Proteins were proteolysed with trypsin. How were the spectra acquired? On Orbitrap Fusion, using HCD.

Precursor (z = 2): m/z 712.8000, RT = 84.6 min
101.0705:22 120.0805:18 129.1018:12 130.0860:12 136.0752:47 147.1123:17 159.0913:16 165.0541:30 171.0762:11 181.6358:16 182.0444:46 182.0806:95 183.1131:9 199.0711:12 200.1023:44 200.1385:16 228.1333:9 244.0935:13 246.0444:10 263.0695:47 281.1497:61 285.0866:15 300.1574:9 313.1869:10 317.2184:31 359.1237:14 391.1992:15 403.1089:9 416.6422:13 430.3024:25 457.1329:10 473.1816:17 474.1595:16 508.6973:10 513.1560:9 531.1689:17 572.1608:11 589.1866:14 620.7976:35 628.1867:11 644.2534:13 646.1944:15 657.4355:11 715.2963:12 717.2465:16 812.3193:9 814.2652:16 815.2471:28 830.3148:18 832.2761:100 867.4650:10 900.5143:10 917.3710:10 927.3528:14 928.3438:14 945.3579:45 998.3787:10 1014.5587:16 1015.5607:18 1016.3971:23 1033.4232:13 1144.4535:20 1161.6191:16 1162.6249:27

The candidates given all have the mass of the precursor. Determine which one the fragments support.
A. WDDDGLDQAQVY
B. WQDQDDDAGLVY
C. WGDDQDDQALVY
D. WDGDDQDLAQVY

Option D, WDGDDQDLAQVY.

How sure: confident, 99%
Peak labels: {"y1": 182.0806, "y2": 281.1497, "b4": 474.1595, "b5": 589.1866, "b6": 717.2465, "b7": 832.2761, "b8": 945.3579, "b9": 1016.3971, "b10": 1144.4535, "y3-H2O": 391.1992, "b7-H2O": 814.2652, "b7-NH3": 815.2471, "b8-H2O": 927.3528, "b8-NH3": 928.3438, "b9-H2O": 998.3787, "int(DLA)": 300.1574, "int(LAQ)": 313.1869, "int(DGDD)": 403.1089, "imm(Q)": 101.0705, "imm(Y)": 136.0752, "imm(W)": 159.0913}